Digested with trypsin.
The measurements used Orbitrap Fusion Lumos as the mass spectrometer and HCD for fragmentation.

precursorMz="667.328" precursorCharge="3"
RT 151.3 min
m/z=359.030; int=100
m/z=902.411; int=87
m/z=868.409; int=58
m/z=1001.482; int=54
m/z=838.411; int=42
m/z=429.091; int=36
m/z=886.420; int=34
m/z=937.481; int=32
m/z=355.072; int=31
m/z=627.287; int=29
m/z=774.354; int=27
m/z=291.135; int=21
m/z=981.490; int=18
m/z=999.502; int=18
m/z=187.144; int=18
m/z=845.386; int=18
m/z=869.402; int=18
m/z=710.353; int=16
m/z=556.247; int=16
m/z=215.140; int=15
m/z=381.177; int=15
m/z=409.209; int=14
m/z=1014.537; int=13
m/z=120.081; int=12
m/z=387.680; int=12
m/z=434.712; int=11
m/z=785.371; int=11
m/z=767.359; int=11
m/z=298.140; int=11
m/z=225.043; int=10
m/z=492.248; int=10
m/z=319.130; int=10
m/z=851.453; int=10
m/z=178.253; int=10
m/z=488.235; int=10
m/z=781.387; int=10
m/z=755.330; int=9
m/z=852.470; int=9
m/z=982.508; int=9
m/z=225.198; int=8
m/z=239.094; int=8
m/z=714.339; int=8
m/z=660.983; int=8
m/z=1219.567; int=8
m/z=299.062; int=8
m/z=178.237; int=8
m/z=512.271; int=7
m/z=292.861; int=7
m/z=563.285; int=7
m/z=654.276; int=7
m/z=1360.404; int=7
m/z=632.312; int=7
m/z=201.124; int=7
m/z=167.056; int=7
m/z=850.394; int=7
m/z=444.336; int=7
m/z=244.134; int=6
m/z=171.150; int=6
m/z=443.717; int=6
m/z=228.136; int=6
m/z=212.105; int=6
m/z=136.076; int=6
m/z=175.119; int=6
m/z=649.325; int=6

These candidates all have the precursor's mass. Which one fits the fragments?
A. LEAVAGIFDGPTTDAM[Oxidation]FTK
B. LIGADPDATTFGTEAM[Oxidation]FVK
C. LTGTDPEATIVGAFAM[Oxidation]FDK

C (LTGTDPEATIVGAFAM[Oxidation]FDK). Number of matched b and y ions: 0 for A, 0 for B and 14 for C.

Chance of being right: 0.99
Assigned peaks: [(120.08, "Imm-F"), (187.14, "a2"), (215.14, "b2"), (228.14, "internal VGA"), (244.13, "y2-H2O"), (298.14, "internal PEA"), (387.68, "y6^2"), (409.21, "y3"), (488.24, "b5"), (492.25, "y4-CH4SO"), (512.27, "internal PEATI"), (556.25, "y4"), (563.29, "y5-CH4SO"), (627.29, "y5"), (710.35, "y6-CH4SO"), (714.34, "b7"), (767.36, "b8-H2O"), (774.35, "y6"), (781.39, "y7-CH4SO"), (785.37, "b8"), (838.41, "y8-CH4SO"), (845.39, "y7"), (868.41, "b9-H2O"), (886.42, "b9"), (902.41, "y8"), (937.48, "y9-CH4SO"), (981.49, "b10-H2O"), (999.50, "b10"), (1001.48, "y9")]